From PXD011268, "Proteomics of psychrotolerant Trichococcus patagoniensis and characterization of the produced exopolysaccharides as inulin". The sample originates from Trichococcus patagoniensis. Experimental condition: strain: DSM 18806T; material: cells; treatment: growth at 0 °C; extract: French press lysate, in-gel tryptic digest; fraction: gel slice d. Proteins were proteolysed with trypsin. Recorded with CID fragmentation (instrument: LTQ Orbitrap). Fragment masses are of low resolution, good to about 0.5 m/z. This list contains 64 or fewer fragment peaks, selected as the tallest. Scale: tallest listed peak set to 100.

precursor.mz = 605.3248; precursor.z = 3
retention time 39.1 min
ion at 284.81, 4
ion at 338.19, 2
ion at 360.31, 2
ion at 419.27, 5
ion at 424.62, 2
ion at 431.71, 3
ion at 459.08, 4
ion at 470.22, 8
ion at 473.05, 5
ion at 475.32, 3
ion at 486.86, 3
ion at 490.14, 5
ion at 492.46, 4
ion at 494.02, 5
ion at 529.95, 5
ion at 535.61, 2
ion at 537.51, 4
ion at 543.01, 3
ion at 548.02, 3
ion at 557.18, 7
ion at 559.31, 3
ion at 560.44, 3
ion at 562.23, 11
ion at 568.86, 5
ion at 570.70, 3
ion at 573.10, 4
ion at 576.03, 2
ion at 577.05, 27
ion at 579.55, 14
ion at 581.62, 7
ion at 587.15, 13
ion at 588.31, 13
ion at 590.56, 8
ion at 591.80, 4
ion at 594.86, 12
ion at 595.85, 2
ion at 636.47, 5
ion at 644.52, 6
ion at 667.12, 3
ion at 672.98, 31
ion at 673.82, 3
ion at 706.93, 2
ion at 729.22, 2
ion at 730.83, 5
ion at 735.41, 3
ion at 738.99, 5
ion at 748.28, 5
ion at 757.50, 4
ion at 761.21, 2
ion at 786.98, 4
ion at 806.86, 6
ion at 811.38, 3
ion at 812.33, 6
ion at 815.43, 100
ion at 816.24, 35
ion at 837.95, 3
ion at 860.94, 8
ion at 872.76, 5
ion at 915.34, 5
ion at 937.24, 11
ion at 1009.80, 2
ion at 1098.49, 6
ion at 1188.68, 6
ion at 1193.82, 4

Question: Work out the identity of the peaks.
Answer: y15++ = 815.43; y12++ = 672.98; y10++ = 594.86; b5+ = 470.22; y10+ = 1188.68; y14++ = 786.98; y9++ = 537.51

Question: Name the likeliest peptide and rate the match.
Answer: ALGDLGVDYVIIGHSER (99%)

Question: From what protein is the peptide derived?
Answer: Triosephosphate isomerase (tpiA, A0A2T5IN60), residues 82 to 98.